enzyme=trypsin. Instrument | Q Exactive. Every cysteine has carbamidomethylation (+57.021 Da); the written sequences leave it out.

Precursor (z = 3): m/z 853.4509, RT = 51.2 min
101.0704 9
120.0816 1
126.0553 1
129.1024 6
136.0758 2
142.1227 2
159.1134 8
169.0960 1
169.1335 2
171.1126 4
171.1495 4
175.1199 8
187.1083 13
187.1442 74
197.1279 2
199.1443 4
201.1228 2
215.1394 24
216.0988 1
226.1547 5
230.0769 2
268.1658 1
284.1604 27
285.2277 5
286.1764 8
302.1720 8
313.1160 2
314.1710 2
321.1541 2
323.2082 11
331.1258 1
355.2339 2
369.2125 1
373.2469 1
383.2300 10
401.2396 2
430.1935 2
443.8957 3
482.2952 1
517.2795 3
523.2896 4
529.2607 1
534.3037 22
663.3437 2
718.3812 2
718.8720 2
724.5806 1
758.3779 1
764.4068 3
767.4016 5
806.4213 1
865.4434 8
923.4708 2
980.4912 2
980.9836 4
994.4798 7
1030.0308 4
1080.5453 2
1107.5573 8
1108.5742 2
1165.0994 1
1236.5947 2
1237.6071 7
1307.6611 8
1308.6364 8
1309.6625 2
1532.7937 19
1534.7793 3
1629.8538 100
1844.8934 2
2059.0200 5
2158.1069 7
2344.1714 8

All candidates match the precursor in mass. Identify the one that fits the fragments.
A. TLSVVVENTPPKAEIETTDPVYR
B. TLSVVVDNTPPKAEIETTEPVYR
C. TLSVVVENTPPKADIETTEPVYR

TLSVVVDNTPPKAEIETTEPVYR, listed as B. How many b and y ions match? 10 for A, 20 for B and 15 for C.

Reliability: 99%
Peak annotations: 136.0758 immonium Y, 159.1134 int SV-CO, 169.0960 int SV-H2O, 171.1495 int VV-CO, 175.1199 y1, 187.1083 int SV, 187.1442 a2, 197.1279 b2-H2O, 199.1443 int VV, 201.1228 int LS, 215.1394 b2, 216.0988 int NT, 226.1547 int PK, 230.0769 int DN, 268.1658 int SVV-H2O, 284.1604 b3-H2O, 286.1764 int SVV, 302.1720 b3, 313.1160 int DNT-H2O, 314.1710 int VVD, 321.1541 y2-NH3, 323.2082 int PPK, 331.1258 int DNT, 373.2469 a4, 383.2300 b4-H2O, 401.2396 b4, 430.1935 int VDNT, 482.2952 b5-H2O, 517.2795 y4-NH3, 523.2896 int PPKAE, 534.3037 y4, 663.3437 y5, 718.3812 y12++, 758.3779 y13-NH3++, 764.4068 y6, 806.4213 y14-H2O++, 865.4434 y7, 980.4912 y17++, 994.4798 y8, 1030.0308 y18++, 1107.5573 y9, 1236.5947 y10, 1307.6611 y11, 1532.7937 y13, 1629.8538 y14, 2059.0200 y18, 2158.1069 y19, 2344.1714 y21